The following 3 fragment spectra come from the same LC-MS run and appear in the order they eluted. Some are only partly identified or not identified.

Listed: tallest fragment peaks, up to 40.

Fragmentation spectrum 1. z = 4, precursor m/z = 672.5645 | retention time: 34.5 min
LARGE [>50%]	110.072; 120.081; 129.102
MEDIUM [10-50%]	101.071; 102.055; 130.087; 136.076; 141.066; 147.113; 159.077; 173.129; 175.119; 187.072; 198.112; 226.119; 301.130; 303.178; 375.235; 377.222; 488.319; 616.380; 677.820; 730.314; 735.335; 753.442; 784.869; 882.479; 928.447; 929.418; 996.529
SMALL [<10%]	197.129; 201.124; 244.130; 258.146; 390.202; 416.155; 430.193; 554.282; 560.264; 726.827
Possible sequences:
* ADKDYHFK(+114.03)VDNDENEHQLSLR, 85%
Calculated monoisotopic mass: 2686.2259 Da | Cleavages seen: 13 of 20
Assignments: 110.072: imm. H, 120.081: imm. F, 616.380: y(5), 175.119: y(1), 488.319: y(4), 753.442: y(6), 136.076: imm. Y, 375.235: y(3), 159.077: a(2), 102.055: imm. E, 377.222: y(6)^2, 101.071: imm. Q, 187.072: b(2), 735.335: y(12)^2, 173.129: int LS-CO, 730.314: b(6), 784.869: y(13)^2, 301.130: int YH, 882.479: y(7), 996.529: y(8), 677.820: y(11)^2, 430.193: b(4), 554.282: y(9)-H2O^2, 416.155: int DYH, 726.827: y(12)-NH3^2, 390.202: int FK(+114.03), 244.130: int DK, 201.124: int LS, 560.264: b(8)^2

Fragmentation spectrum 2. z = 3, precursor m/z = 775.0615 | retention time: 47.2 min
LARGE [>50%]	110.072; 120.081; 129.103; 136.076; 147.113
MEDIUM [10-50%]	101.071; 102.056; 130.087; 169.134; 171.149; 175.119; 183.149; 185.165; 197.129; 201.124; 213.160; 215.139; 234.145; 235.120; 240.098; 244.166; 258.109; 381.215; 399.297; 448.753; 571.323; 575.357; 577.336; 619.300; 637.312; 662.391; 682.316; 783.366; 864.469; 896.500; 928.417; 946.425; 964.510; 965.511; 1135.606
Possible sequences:
* N(+0.98)LSTHQTYPVVADPHSPFAIK, 80%
Assignments: 129.103: y(1)-H2O, 110.072: imm. H, 136.076: imm. Y, 120.081: imm. F, 147.113: y(1), 896.500: y(8), 130.087: y(1)-NH3, 235.120: int PH, 946.425: b(8), 448.753: y(8)^2, 575.357: y(5), 197.129: int PV, 662.391: y(6), 101.071: imm. Q, 201.124: a(2), 169.134: int PV-CO, 783.366: b(7), 928.417: b(8)-H2O, 682.316: b(6), 637.312: int PHSPFA

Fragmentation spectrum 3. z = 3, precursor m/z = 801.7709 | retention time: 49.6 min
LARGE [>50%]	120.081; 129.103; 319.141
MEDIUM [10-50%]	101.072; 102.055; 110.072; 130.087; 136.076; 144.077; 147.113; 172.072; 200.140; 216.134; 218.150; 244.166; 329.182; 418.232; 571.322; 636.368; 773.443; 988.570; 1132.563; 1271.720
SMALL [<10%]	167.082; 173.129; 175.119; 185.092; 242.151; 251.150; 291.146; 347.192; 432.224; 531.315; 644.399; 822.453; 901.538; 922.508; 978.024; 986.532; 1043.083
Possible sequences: unidentified

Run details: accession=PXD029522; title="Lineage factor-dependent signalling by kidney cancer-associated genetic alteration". The material is from Homo sapiens. RIME (rapid immunoprecipitation mass spectrometry of endogenous proteins) was used to define the chromatin-associated interactomes of the renal lineage factor PAX8 and the oncogenic factor HIF2A in the metastatic clear cell renal cell carcinoma line 786-M1A. Pull-downs with PAX8 or HIF2A antibodies were compared with rabbit IgG controls, four replicates each. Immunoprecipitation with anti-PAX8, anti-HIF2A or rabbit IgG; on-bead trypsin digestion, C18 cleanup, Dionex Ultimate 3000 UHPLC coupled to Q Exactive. The peptides come from proteins digested with trypsin. Instrument: Q Exactive (fragmentation by HCD).